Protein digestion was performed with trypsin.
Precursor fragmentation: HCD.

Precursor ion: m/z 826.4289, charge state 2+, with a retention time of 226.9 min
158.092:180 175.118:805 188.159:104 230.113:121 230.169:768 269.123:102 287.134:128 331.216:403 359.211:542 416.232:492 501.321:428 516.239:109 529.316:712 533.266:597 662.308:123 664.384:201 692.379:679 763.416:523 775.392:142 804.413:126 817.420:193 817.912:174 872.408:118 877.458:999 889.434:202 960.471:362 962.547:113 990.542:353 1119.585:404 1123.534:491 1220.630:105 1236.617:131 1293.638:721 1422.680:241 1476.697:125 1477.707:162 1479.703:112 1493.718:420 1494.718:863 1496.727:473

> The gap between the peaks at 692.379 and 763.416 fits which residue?
The residue mass of alanine (A) is 71.037, which matches the gap of 71.037.

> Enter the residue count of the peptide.
Its length is 12 residues.

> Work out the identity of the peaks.
y1 (175.118), y4 (533.266), y5 (662.308), y6 (775.392), y7 (889.434), y8 (960.471), y9 (1123.534), y10 (1236.617), y11 (1293.638), b1 (359.211), b2 (416.232), b3 (529.316), b4 (692.379), b5 (763.416), b6 (877.458), b7 (990.542), b8 (1119.585), b9 (1220.630), y1-NH3 (158.092), y2-NH3 (287.134), y4-NH3 (516.239), y7-NH3 (872.408), a1 (331.216), a3 (501.321), a4 (664.384), a7 (962.547), p-H2O^2+ (817.420), p-NH3^2+ (817.912), internal TQ (230.113), cleaved tag (230.169)

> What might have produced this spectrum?
(+229.16)-EGLYANLETQER
Conf.: secure, 99%
Competing matches: none

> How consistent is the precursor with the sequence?
The computed m/z is 826.4281; the error is therefore +1.0 ppm.

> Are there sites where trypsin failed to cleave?
The peptide contains none.

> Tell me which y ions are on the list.
y1, y4, y5, y6, y7, y8, y9, y10 and y11.

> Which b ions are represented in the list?
b1, b2, b3, b4, b5, b6, b7, b8 and b9.